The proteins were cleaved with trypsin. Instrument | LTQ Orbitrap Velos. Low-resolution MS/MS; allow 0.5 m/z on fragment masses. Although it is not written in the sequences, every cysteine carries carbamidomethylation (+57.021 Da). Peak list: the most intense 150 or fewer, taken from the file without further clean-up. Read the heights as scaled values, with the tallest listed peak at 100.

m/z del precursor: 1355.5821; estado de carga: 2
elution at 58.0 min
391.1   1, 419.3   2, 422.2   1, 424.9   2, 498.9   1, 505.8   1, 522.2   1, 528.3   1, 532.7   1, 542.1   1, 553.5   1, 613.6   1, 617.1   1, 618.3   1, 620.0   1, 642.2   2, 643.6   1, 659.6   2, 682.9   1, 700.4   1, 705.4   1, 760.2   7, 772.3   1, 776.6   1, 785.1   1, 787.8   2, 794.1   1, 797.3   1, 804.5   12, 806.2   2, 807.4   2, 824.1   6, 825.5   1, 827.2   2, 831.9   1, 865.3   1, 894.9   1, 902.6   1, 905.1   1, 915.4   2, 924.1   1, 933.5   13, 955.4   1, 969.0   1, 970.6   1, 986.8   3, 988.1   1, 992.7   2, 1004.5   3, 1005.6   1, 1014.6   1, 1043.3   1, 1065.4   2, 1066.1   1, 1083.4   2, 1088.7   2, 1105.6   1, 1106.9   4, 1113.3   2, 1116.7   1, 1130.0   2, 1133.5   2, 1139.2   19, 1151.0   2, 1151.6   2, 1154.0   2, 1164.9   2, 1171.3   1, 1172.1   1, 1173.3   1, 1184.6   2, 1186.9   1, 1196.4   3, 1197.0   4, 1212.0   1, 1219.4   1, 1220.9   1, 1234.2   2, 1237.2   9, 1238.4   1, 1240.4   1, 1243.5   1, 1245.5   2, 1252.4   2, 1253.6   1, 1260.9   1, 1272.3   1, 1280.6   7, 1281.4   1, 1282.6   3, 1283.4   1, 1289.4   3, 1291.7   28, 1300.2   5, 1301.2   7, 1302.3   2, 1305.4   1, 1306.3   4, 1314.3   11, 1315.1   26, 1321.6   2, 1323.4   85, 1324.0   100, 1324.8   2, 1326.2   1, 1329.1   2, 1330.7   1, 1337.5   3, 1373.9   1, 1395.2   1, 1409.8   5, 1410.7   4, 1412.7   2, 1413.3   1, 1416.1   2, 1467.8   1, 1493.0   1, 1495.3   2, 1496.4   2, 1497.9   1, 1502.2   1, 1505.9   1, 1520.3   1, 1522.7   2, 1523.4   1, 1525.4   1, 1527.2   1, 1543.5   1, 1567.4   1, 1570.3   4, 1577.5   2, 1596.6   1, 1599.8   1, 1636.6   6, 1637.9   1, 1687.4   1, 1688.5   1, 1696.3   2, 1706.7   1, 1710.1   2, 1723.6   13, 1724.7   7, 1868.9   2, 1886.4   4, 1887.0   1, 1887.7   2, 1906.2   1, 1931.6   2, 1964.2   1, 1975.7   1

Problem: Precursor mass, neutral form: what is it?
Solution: From (m/z − 1.00728) × 2 we get 2709.150 Da.

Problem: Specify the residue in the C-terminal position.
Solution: Lysine, i.e. K.

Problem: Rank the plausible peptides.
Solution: (+42.01)-M(+15.99)EDM(+15.99)NEYSNIEEFAEGSKINASK
Probability correct: 99%

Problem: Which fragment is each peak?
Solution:
419.3  y4
804.5  y8
824.1  b6
933.5  y9
1004.5  y10
1005.6  y10 isotope
1065.4  y19++
1130.0  y20-H2O++
1139.2  y20++
1151.6  y11
1280.6  y12
1301.2  b10
1302.3  b10 isotope
1409.8  y13
1410.7  y13 isotope
1636.6  y15
1723.6  y16
1724.7  y16 isotope
1868.9  y17-H2O

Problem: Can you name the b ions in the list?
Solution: b6 and b10.

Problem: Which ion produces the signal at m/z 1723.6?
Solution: The ion observed at m/z 1723.6 is y16. It represents the last 16 residues (SNIEEFAEGSKINASK), charge 1+.

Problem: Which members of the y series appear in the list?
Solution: y4, y8, y9, y10, y11, y12, y13, y15, y16, y19 and y20.

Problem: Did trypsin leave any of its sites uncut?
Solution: 1, after K18.